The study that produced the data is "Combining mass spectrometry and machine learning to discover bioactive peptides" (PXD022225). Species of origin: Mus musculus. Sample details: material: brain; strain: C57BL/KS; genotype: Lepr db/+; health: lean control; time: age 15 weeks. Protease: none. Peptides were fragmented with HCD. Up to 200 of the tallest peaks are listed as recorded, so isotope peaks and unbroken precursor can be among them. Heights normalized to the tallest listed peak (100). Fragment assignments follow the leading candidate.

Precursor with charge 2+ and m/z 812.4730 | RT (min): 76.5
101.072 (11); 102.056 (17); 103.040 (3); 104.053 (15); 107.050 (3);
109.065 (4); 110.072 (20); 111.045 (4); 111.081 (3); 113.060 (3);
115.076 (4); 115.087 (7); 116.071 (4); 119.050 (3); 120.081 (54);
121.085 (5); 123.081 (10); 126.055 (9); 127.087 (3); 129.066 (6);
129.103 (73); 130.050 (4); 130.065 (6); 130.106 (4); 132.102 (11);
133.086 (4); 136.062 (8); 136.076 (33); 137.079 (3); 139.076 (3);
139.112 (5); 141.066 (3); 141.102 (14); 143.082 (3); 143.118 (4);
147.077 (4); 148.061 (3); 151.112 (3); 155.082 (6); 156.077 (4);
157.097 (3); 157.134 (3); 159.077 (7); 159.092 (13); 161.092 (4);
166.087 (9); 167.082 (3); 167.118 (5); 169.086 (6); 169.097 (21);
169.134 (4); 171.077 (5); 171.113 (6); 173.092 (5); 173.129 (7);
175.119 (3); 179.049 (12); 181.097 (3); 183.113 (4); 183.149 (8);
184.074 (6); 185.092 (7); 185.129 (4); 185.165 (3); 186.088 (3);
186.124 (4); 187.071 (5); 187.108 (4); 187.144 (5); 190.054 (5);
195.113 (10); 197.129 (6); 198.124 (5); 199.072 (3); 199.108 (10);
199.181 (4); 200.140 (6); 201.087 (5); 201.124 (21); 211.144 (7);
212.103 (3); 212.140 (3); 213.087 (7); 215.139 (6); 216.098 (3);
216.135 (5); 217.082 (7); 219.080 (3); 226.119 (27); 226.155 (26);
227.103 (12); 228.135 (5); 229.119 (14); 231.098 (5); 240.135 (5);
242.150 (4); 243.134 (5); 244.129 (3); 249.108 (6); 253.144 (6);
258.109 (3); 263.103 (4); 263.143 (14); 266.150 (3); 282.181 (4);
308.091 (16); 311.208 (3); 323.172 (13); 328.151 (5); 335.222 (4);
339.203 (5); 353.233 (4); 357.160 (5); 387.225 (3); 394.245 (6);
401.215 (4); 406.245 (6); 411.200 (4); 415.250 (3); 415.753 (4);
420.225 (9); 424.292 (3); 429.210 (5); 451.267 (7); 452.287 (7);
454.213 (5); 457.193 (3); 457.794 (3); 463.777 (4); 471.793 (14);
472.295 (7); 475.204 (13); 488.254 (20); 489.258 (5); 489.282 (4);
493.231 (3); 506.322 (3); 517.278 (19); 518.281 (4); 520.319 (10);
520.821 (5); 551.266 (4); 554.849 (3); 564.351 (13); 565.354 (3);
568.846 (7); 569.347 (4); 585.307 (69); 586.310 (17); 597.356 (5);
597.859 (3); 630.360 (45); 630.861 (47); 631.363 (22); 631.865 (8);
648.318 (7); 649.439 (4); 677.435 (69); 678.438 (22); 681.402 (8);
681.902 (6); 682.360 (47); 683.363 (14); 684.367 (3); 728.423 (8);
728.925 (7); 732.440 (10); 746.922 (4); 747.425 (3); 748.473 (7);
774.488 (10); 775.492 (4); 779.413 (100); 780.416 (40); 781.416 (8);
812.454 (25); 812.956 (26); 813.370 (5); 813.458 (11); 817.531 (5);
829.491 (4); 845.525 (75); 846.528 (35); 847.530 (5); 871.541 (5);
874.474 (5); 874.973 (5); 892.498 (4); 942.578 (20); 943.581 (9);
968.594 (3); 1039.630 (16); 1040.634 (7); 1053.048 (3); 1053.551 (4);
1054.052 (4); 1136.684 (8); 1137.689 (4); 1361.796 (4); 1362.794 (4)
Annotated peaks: 132.102 y1 | 263.143 y2 | 488.254 y4 | 585.307 y5 | 682.360 y6 | 779.413 y7 | 892.498 y8 | 728.423 y14++ | 169.097 b2 | 266.150 b3 | 394.245 b4 | 451.267 b5 | 732.440 b8 | 845.525 b9 | 942.578 b10 | 471.793 b10++ | 1039.630 b11 | 520.319 b11++ | 1136.684 b12 | 568.846 b12++ | 1361.796 b14 | 681.402 b14++ | 746.922 b15++ | 141.102 a2 | 817.531 a9 | 226.119 GPA internal | 282.181 PAL internal | 323.172 PPQ internal | 339.203 GPAL internal | 357.160 PQM internal | 420.225 PPPQ internal | 454.213 PPQM internal | 517.278 PPPPQ internal | 551.266 PPPQM internal | 564.351 PKGPAL internal | 648.318 PPPPQM internal | 101.072 imm(Q) | 104.053 imm(M) | 472.295 b10++ 13C | 489.258 y4 13C | 518.281 PPPPQ internal 13C | 520.821 b11++ 13C | 565.354 PKGPAL internal 13C | 569.347 b12++ 13C | 586.310 y5 13C | 681.902 b14++ 13C | 683.363 y6 13C | 684.367 y6 13C2 | 728.925 y14++ 13C | 747.425 b15++ 13C | 780.416 y7 13C | 781.416 y7 13C2 | 846.528 b9 13C | 847.530 b9 13C2 | 943.581 b10 13C | 1040.634 b11 13C | 1137.689 b12 13C | 1362.794 b14 13C
Proposed peptide: PAPKGPALLPPPPQML (99%)
Mods: none | Elemental formula: C77H126N18O18S | Calculated monoisotopic mass: 1622.9218 Da | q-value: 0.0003 | Species: Mus musculus